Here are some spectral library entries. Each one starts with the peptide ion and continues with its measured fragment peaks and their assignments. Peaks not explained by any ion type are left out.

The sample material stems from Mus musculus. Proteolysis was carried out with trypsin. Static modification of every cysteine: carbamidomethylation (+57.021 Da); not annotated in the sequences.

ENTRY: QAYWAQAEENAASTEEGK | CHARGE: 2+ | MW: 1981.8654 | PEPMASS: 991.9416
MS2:
386.1806   5318 <int(WAQ)>
421.1839   3086 <int(AYW)>
462.2223   2985 <y4>
492.2226   4028 <int(AYWA)>
532.2153   7097 <b4-NH3>
620.2736   4838 <b5>
650.2968   10000 <y6>
731.3276   2609 <b6-NH3>
748.3337   1318 <b6>
792.3782   1420 <y8>
802.3457   1203 <b7-NH3>
810.8599   3767 <y15++>
892.3919   2681 <y16++>
1035.4586   1333 <y10>
1164.4910   5855 <y11>
1235.5385   2840 <y12>
1363.6129   1000 <y13>
Estimated probability: 0.99

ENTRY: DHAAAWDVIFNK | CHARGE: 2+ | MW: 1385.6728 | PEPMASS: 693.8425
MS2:
521.3179   10000 <y4>
620.3828   3975 <y5>
634.2800   2430 <b6-H2O>
636.3386   2929 <y11++>
684.8385   3602 <prec-H2O++>
767.3141   9209 <b7>
848.3679   1863 <b8-H2O>
866.3744   2891 <b8>
921.4742   1518 <y7>
979.4455   1623 <b9>
992.5042   2968 <y8>
1063.5504   1911 <y9>
1134.5748   2680 <y10>
Estimated probability: 0.99